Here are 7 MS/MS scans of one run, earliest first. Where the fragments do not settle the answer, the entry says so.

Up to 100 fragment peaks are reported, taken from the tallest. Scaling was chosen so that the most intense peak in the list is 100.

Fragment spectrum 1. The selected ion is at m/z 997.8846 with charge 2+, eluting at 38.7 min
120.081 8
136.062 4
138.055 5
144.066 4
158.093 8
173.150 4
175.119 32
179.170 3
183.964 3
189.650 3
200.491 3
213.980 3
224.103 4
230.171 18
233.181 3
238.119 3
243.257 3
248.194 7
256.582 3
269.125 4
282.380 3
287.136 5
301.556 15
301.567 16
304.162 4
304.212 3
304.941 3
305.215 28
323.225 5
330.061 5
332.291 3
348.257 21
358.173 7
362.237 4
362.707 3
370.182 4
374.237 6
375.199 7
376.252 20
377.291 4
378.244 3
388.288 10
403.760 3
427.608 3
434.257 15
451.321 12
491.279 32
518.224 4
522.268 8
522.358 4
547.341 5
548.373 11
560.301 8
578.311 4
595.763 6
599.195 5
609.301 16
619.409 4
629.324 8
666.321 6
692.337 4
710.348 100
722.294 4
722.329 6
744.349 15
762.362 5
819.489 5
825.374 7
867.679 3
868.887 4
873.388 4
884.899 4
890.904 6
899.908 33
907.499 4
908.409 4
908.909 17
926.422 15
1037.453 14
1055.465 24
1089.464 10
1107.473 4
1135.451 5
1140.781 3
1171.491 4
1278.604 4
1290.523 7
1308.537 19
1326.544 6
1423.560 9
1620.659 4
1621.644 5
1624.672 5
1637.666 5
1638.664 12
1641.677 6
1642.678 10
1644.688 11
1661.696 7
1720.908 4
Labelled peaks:
m/z 120.081: immonium F
m/z 158.093: y1-NH3
m/z 175.119: y1
m/z 287.136: y2-NH3
m/z 304.162: y2
m/z 305.215: intact tag
m/z 348.257: a1
m/z 358.173: y3-NH3
m/z 375.199: y3
m/z 376.252: b1
m/z 491.279: b2
m/z 522.268: y4
m/z 560.301: b3-H3PO4
m/z 609.301: y5
m/z 692.337: y6-H2O
m/z 710.348: y6
m/z 825.374: y7
m/z 908.409: y8-H2O
m/z 926.422: y8
m/z 1037.453: y9-H2O
m/z 1055.465: y9
Candidates, best first: {"[+304.2071]-ADS[+79.9663]S[+79.9663]DETDTSFAER": 0.45, "[+304.2071]-ADSS[+79.9663]DET[+79.9663]DTSFAER": 0.40, "[+304.2071]-ADS[+79.9663]SDET[+79.9663]DTSFAER": 0.10}
Too few site-determining ions to place the modification firmly.
Taxon: Mus musculus

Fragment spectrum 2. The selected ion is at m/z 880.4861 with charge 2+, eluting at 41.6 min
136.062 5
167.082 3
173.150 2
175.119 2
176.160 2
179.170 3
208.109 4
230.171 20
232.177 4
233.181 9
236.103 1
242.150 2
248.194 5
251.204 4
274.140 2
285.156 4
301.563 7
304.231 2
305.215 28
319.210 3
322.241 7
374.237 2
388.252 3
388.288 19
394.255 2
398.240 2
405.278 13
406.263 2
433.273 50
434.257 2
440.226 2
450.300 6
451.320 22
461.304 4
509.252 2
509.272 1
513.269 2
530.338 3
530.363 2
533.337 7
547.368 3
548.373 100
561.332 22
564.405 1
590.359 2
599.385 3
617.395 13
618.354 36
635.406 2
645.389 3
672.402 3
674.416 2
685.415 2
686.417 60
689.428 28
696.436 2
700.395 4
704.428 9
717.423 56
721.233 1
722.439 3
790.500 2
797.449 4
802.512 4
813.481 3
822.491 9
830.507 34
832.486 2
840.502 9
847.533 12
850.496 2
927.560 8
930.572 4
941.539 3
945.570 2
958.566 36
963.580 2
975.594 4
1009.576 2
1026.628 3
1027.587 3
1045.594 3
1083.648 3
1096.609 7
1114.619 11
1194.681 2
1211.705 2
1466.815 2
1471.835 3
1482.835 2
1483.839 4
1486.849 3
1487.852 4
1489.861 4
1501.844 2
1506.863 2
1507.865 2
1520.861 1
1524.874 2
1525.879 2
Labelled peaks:
m/z 242.150: LQ internal
m/z 285.156: QGV internal
m/z 305.215: intact tag
m/z 398.240: QGVL internal
m/z 405.278: a1
m/z 433.273: b1
m/z 451.320: y1
m/z 513.269: y6-H2O^2+
m/z 530.363: y2-H2O
m/z 533.337: a2
m/z 548.373: y2
m/z 561.332: b2
m/z 590.359: a3
m/z 617.395: y3-H3PO4
m/z 618.354: b3
m/z 689.428: a4
m/z 700.395: b4-NH3
m/z 704.428: y4-H3PO4
m/z 717.423: b4
m/z 802.512: a5
m/z 813.481: b5-NH3
m/z 830.507: b5
m/z 832.486: y5-H3PO4
m/z 930.572: a6
m/z 941.539: b6-NH3
m/z 945.570: y6-H3PO4
m/z 958.566: b6
m/z 1027.587: b7-H2O
m/z 1045.594: b7
m/z 1114.619: b8-H3PO4
Candidates, best first: {"[+304.2071]-QQGVLQSS[+79.9663]PK[+304.2071]": 0.95}
Calculated mass: 1758.9526 Da
Mass error: +2.8 ppm
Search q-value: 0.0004
Taxon: Mus musculus

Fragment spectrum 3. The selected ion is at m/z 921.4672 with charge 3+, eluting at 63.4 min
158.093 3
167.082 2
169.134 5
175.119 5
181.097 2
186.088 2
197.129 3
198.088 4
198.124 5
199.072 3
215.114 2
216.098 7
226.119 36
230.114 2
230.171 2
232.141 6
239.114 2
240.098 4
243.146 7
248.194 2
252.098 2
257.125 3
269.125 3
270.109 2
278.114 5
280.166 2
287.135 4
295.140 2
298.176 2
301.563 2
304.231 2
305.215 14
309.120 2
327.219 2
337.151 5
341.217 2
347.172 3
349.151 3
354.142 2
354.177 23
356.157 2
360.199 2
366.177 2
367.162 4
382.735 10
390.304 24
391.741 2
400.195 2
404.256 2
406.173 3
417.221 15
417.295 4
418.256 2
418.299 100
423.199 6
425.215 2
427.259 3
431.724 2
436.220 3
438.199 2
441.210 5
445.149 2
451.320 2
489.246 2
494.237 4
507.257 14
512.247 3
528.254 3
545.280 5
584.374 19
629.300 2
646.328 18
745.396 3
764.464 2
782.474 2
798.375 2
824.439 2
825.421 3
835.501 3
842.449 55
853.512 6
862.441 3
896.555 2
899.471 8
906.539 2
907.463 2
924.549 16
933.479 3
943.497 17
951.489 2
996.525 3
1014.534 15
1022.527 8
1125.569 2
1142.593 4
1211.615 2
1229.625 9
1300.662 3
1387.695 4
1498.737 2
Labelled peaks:
m/z 158.093: y1-NH3
m/z 169.134: PV-CO internal
m/z 175.119: y1
m/z 186.088: QG internal
m/z 197.129: PV internal
m/z 198.088: QS-H2O internal
m/z 198.124: PQ-CO internal
m/z 215.114: y2-NH3
m/z 216.098: QS internal
m/z 226.119: PQ internal
m/z 230.114: TQ internal
m/z 232.141: y2
m/z 257.125: QQ internal
m/z 269.125: QSA-H2O internal
m/z 280.166: TPV-H2O internal
m/z 287.135: QSA internal
m/z 298.176: TPV internal
m/z 305.215: intact tag
m/z 354.177: PQQ internal
m/z 360.199: y3
m/z 390.304: a1
m/z 400.195: y4-NH3
m/z 417.221: y4
m/z 418.299: b1
m/z 425.215: APQQ internal
m/z 441.210: PQQS internal
m/z 512.247: PQQSA internal
m/z 528.254: y5-NH3
m/z 545.280: y5
m/z 584.374: b3-H3PO4
m/z 629.300: y6-NH3
m/z 646.328: y6
m/z 745.396: y7
m/z 782.474: b5-H3PO4
m/z 824.439: y8-H2O
m/z 825.421: y8-NH3
m/z 842.449: y8
m/z 853.512: b6-H3PO4
m/z 862.441: b5-H2O
m/z 924.549: b7-H3PO4
m/z 933.479: b6-H2O
m/z 943.497: y9
m/z 951.489: b6
m/z 996.525: y10-H2O
m/z 1014.534: y10
m/z 1022.527: b7
m/z 1125.569: y11-NH3
m/z 1142.593: y11
m/z 1211.615: y12-H2O
m/z 1229.625: y12
m/z 1300.662: y13
m/z 1387.695: y14
m/z 1498.737: y15-NH3
Candidates, best first: {"[+304.2071]-LPS[+79.9663]PTAAPQQSASQATPVTQGQGR": 0.99}
Calculated mass: 2761.3721 Da
Mass error: +2.8 ppm
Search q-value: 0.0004
Taxon: Mus musculus

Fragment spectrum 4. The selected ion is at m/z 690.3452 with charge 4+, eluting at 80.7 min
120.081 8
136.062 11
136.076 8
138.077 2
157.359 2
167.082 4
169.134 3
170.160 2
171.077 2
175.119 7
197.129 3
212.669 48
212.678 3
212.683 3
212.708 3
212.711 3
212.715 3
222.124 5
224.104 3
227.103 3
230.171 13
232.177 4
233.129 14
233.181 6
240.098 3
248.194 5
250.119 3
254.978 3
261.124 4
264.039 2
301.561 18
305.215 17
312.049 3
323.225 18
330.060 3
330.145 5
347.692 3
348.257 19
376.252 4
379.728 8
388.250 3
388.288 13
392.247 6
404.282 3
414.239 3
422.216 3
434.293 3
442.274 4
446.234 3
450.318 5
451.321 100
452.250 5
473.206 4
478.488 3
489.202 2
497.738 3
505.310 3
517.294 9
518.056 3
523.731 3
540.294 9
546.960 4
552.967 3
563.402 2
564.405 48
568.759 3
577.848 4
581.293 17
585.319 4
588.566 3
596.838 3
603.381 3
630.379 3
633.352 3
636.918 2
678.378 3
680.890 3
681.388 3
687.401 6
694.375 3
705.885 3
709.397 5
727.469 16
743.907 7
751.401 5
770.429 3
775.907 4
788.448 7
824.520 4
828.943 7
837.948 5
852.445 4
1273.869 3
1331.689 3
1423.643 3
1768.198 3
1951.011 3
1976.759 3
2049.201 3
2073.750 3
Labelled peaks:
m/z 136.076: immonium Y
m/z 305.215: intact tag
m/z 434.293: y1-NH3
m/z 451.321: y1
m/z 452.250: b1
m/z 517.294: b2-CH4SO
m/z 564.405: y2
m/z 581.293: b2
m/z 630.379: b3-CH4SO
m/z 678.378: b9^2+
m/z 687.401: b4-CH4SO
m/z 694.375: b3
m/z 727.469: y3
m/z 751.401: b4
m/z 788.448: b5-CH4SO
m/z 824.520: y4
m/z 852.445: b5
Candidates, best first: {"[+304.2071]-M[+15.9949]ELGTPLRHSGS[+79.9663]TS[+79.9663]PYLK[+304.2071]": 0.30, "[+304.2071]-M[+15.9949]ELGTPLRHS[+79.9663]GSTS[+79.9663]PYLK[+304.2071]": 0.25, "[+304.2071]-M[+15.9949]ELGTPLRHSGST[+79.9663]S[+79.9663]PYLK[+304.2071]": 0.25, "[+304.2071]-M[+15.9949]ELGTPLRHS[+79.9663]GS[+79.9663]TSPYLK[+304.2071]": 0.10, "other": 0.10}
Too few site-determining ions to place the modification firmly.
Taxon: Mus musculus

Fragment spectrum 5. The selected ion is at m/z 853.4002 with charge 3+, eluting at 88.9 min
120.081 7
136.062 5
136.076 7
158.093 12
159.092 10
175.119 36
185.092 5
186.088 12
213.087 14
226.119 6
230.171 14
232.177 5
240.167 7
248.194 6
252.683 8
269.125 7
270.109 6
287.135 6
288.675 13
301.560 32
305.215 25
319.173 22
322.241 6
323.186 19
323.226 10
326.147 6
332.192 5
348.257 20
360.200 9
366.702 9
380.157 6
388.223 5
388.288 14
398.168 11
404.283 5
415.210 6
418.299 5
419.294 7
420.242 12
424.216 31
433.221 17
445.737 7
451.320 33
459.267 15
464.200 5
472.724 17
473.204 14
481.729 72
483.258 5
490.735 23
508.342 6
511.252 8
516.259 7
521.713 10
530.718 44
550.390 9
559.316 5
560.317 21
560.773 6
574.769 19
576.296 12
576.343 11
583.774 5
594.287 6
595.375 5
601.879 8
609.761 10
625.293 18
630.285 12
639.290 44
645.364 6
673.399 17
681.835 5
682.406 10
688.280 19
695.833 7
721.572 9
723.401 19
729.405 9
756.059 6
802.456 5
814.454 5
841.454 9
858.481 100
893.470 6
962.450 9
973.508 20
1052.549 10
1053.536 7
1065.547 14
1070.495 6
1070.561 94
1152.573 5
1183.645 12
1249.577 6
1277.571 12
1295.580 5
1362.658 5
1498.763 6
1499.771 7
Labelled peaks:
m/z 158.093: y1-NH3
m/z 159.092: immonium W
m/z 175.119: y1
m/z 185.092: PD-CO internal
m/z 186.088: GQ internal
m/z 213.087: PD internal
m/z 270.109: PDG internal
m/z 288.675: b2^2+
m/z 305.215: intact tag
m/z 323.186: b3-H3PO4^2+
m/z 360.200: y3
m/z 366.702: b4-H3PO4^2+
m/z 398.168: PDGQ internal
m/z 424.216: b5-H3PO4^2+
m/z 459.267: y4
m/z 464.200: b5-H2O^2+
m/z 473.204: b5^2+
m/z 481.729: b6-H3PO4^2+
m/z 511.252: PDGQI internal
m/z 521.713: b6-H2O^2+
m/z 530.718: b6^2+
m/z 559.316: b2-NH3
m/z 560.317: y5
m/z 574.769: b7-H3PO4^2+
m/z 576.343: b2
m/z 639.290: b8-H3PO4^2+
m/z 645.364: b3-H3PO4
m/z 673.399: y6
m/z 688.280: b8^2+
m/z 695.833: b9-H3PO4^2+
m/z 841.454: y8-NH3
m/z 858.481: y8
m/z 962.450: b6-H3PO4
m/z 973.508: y9
m/z 1052.549: y10-H2O
m/z 1053.536: y10-NH3
m/z 1070.561: y10
m/z 1183.645: y11
m/z 1277.571: b8-H3PO4
m/z 1498.763: y13
m/z 1499.771: y13 M+1
Candidates, best first: {"[+304.2071]-RDS[+79.9663]SDDWEIPDGQITVGQR": 0.80, "[+304.2071]-RDSS[+79.9663]DDWEIPDGQITVGQR": 0.15}
Too few site-determining ions to place the modification firmly.
Taxon: Mus musculus

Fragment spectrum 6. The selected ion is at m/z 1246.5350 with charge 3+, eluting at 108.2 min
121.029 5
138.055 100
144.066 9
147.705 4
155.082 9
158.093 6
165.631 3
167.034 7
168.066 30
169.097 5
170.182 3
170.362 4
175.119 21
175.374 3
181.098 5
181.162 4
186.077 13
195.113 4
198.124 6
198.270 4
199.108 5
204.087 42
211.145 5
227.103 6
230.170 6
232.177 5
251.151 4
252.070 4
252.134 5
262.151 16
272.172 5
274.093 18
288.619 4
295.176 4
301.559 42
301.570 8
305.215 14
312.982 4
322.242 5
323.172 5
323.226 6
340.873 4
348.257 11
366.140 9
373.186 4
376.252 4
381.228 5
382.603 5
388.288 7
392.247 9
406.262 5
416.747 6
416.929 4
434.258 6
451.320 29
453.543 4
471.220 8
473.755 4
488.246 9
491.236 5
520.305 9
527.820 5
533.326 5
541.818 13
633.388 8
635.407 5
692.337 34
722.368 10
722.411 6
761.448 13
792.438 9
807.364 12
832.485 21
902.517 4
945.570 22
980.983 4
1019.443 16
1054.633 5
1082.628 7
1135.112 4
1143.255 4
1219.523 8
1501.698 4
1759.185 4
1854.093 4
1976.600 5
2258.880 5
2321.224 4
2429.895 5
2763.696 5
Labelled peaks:
m/z 158.093: y1-NH3
m/z 175.119: y1
m/z 262.151: y2
m/z 305.215: intact tag
m/z 373.186: y3-H2O
m/z 392.247: b1
m/z 471.220: y4-NH3
m/z 488.246: y4
m/z 520.305: b2
m/z 541.818: b7^2+
m/z 633.388: b3
m/z 692.337: y6
m/z 761.448: b4
m/z 807.364: y7
m/z 832.485: b5
m/z 945.570: b6
m/z 1019.443: y9
m/z 1054.633: a7
m/z 1082.628: b7
m/z 1219.523: y11
Candidates, best first: {"[+304.2071]-SQLQALHIGM[+15.9949]DS[+79.9663]SSIGS[+79.9663]GPGDAEPDDGFPESR": 0.20, "[+304.2071]-SQLQALHIGM[+15.9949]DSS[+79.9663]SIGS[+79.9663]GPGDAEPDDGFPESR": 0.15, "[+304.2071]-SQLQALHIGM[+15.9949]DSSS[+79.9663]IGS[+79.9663]GPGDAEPDDGFPESR": 0.15, "[+304.2071]-SQLQALHIGM[+15.9949]DS[+79.9663]S[+79.9663]SIGSGPGDAEPDDGFPESR": 0.15, "other": 0.35}
Too few site-determining ions to place the modification firmly.

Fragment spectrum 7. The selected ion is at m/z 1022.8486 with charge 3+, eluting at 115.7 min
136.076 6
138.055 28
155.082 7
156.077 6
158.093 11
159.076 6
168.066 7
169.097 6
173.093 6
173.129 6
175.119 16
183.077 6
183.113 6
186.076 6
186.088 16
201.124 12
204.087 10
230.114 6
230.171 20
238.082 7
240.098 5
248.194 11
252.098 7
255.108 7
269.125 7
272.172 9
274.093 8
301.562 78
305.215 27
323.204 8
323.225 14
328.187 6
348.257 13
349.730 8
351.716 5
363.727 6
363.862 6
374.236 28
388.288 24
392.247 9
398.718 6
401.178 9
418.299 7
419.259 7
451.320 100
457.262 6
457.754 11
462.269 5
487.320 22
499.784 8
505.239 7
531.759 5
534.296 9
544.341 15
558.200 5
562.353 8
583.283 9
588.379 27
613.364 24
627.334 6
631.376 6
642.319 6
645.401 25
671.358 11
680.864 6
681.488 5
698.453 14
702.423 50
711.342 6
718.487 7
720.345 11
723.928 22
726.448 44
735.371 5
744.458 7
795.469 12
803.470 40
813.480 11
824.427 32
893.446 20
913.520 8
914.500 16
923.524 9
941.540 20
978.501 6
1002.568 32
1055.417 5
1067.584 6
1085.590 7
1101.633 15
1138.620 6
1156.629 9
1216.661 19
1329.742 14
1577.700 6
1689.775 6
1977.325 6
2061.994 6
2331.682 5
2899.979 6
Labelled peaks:
m/z 305.215: intact tag
m/z 323.204: y3^2+
m/z 328.187: VLD internal
m/z 351.716: y4^2+
m/z 451.320: y1
m/z 457.262: y6-H2O^2+
m/z 457.754: y6-NH3^2+
m/z 487.320: b2-H3PO4
m/z 544.341: b3-H3PO4
m/z 588.379: y2
m/z 631.376: b4-H3PO4
m/z 642.319: b3
m/z 645.401: y3
m/z 702.423: y4
m/z 711.342: b4-H2O
m/z 744.458: b5-H3PO4
m/z 803.470: y5
m/z 824.427: b5-H2O
m/z 913.520: y6-H2O
m/z 914.500: y6-NH3
m/z 1002.568: y7
m/z 1101.633: y8
m/z 1216.661: y9
m/z 1329.742: y10
Candidates, best first: {"[+304.2071]-S[+79.9663]LGSLS[+79.9663]QGSANATVLDVAQTGGHK[+304.2071]": 0.65, "[+304.2071]-S[+79.9663]LGSLSQGS[+79.9663]ANATVLDVAQTGGHK[+304.2071]": 0.30}
Too few site-determining ions to place the modification firmly.
Taxon: Mus musculus

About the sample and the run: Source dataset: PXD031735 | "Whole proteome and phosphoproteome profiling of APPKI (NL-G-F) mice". Sample species: Mus musculus. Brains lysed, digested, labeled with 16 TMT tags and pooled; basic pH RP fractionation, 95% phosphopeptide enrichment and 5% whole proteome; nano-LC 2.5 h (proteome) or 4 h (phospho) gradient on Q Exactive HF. The sample: material: brain. For digestion, trypsin was used. Tandem mass spectra were obtained on Q Exactive HF by means of HCD fragmentation.